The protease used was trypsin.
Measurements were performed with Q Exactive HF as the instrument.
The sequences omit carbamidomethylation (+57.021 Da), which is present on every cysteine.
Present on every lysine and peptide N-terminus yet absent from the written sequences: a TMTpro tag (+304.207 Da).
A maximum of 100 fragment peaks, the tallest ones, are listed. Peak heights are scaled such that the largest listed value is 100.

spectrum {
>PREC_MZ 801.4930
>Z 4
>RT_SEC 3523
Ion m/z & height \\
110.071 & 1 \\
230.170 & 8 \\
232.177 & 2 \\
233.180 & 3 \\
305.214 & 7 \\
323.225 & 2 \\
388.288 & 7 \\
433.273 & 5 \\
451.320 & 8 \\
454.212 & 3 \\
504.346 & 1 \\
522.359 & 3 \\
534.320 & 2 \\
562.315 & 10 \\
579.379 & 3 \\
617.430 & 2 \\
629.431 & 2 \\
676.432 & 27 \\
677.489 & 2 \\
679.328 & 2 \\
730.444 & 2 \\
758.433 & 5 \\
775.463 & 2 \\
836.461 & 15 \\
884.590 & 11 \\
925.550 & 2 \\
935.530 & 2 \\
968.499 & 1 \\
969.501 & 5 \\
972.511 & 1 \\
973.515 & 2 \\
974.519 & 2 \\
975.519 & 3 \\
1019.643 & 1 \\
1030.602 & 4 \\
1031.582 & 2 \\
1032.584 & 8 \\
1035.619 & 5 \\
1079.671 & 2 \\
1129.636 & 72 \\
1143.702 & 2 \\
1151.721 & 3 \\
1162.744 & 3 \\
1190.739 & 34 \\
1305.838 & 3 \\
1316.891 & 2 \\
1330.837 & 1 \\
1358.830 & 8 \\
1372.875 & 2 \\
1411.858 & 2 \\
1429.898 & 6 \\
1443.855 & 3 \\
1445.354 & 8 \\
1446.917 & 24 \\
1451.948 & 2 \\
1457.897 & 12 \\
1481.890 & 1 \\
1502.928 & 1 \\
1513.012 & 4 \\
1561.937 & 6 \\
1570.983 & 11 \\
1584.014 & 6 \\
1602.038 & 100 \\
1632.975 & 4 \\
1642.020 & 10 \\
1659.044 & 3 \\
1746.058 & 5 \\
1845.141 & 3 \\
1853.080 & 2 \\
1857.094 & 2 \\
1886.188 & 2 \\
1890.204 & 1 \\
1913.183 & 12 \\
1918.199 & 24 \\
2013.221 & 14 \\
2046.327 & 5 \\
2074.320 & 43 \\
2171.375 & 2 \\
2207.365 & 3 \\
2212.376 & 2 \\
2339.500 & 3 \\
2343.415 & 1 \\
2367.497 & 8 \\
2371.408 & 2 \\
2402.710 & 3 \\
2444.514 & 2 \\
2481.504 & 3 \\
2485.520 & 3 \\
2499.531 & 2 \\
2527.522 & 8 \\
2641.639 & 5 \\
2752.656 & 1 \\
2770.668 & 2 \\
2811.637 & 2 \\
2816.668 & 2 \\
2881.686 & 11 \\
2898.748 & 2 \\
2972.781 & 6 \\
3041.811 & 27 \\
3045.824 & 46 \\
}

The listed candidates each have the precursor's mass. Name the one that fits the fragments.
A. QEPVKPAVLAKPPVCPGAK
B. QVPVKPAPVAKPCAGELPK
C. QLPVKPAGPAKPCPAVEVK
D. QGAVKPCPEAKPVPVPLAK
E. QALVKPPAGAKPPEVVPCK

Choice A, QEPVKPAVLAKPPVCPGAK. The counts of b and y ions that match are 28 for A, 4 for B, 4 for C, 5 for D and 4 for E.

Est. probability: 99%
Matched peaks:
451.320: y1
522.359: y2
579.379: y3
676.432: y4
836.461: y5
935.530: y6
1032.584: y7
1129.636: y8
1561.937: y9
1632.975: y10
1746.058: y11
1845.141: y12
2013.221: y14
2641.639: y17
2770.668: y18
433.273: b1
562.315: b2
758.433: b4
1190.739: b5
1358.830: b7
1457.897: b8
1570.983: b9
1642.020: b10
2074.320: b11
2171.375: b12
2367.497: b14
2527.522: b15
2752.656: b18
504.346: y2-H2O
534.320: a2
730.444: a4
1162.744: a5
1330.837: a7
1429.898: a8
2046.327: a11
2339.500: a14
2499.531: a15
454.212: int PPVC
617.430: int LAK
629.431: int PVK
884.590: int PAVLAK
305.214: whole tag